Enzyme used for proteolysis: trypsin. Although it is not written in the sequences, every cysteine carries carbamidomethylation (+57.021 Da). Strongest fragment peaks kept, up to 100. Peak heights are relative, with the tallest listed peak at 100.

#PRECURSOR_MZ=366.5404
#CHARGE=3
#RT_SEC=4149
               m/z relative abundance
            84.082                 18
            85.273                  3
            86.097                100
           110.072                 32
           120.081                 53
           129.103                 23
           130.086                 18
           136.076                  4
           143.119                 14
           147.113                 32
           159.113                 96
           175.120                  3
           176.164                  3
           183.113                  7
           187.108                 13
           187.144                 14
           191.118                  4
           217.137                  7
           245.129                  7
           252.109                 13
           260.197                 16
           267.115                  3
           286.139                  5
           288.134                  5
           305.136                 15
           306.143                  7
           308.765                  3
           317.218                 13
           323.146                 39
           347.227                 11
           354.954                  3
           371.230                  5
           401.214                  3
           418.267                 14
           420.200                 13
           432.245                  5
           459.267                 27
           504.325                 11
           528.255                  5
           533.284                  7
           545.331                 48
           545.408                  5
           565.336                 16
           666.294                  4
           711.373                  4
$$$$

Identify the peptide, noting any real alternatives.
HNAPIFASLK
ID confidence: 0.99

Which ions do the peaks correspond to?
y1 +K at 147.113 | y2 +L at 260.197 | y3 +S at 347.227 | y4 +A at 418.267 | y5 +F at 565.336 | b2 +HN at 252.109 | b3 +A at 323.146 | b4 +P at 420.200 | b5 +I at 533.284 | y1-18 at 129.103 | y1-17 at 130.086 | b3-18 at 305.136 | FAS-18 internal at 288.134 | FAS internal at 306.143 | imm. K-17 at 84.082 | imm. L/I at 86.097 | imm. H at 110.072 | imm. F at 120.081

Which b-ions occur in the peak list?
b2, b3, b4 and b5.

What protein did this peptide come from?
Aspartate carbamoyltransferase catalytic subunit (pyrB, Q9ZM81, Helicobacter pylori), residues 229 to 238.